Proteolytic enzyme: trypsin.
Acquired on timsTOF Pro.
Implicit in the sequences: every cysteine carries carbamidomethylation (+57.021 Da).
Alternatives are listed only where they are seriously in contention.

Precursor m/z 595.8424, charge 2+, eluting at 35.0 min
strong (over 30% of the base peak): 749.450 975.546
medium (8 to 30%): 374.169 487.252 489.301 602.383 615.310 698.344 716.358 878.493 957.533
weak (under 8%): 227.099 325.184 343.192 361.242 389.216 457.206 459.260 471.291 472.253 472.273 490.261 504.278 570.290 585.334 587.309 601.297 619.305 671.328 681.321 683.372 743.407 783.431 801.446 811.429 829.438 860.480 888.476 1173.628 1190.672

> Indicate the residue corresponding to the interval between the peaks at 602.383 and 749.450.
Peak-to-peak difference 147.067; matches phenylalanine (F), residue mass 147.068.

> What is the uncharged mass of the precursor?
1189.670 Da, obtained as 2 × (m/z − 1.00728).

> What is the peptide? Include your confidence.
SKPEFLQTLK (0.99)

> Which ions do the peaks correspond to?
y8 = 975.55, y6 = 749.45, y7 = 878.49, int(PEFLQ) = 615.31, int(PEF) = 374.17, y5 = 602.38, int(PEFLQT) = 716.36, int(PEFL) = 487.25, y4 = 489.30, y8-18 = 957.53, y4-17 = 472.27, y7-18 = 860.48, y3 = 361.24, y4-18 = 471.29, int(LQT) = 343.19, parent = 1190.67, int(FLQ) = 389.22, int(FLQT) = 490.26, int(LQT-18) = 325.18, int(PE) = 227.10

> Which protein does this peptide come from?
Thyroxine-binding globulin (LOC116062601, A0A8D0DAL9, Sander lucioperca), residues 150 to 159.